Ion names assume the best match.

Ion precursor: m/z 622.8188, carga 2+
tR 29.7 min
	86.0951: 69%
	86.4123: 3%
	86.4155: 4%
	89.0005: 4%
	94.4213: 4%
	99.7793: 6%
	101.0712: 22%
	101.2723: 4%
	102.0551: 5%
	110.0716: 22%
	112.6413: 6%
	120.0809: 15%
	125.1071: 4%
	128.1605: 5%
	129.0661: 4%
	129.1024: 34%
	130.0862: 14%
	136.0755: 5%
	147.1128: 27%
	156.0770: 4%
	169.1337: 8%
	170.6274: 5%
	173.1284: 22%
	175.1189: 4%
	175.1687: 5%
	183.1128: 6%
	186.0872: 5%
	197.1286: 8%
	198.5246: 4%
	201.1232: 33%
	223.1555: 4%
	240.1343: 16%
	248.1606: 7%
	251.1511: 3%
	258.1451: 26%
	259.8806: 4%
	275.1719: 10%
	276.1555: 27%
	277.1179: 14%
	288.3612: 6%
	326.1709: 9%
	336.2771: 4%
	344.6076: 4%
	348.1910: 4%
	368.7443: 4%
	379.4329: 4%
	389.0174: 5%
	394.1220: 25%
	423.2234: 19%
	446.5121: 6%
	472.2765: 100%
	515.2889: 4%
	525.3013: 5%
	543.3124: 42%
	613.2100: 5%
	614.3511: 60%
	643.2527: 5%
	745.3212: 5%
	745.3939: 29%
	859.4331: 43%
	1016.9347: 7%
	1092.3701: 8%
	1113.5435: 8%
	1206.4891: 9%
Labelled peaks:
147.11: y1 +K
276.16: y2 +E
472.28: y4 +PV
543.31: y5 +A
614.35: y6 +A
745.39: y7 +M
859.43: y8 +N
201.12: b2 +LS
258.15: b3 +G
129.10: y1-18
130.09: y1-17
525.30: y5-18
1113.54: y11-18
183.11: b2-18
240.13: b3-18
173.13: a2
169.13: int. PV-28
186.09: int. GQ
197.13: int. PV
326.17: int. PVE
86.10: L/I immonium
101.07: Q immonium
102.06: E immonium
Candidates: {"LSGQNMAAPVEK": 0.99}
Chemical formula: C52H89N15O18S; Theoretical neutral mass: 1243.6231 Da; Precursor mass error: -0.0 ppm; Explained intensity: 69%; Taxon: Schistosoma mansoni; Precursor neutral mass: 1243.623 Da; Stretches of unproven order: L1-S2, P9-V10

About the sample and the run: Species sampled: Schistosoma mansoni. Peptides were produced with trypsin as the protease.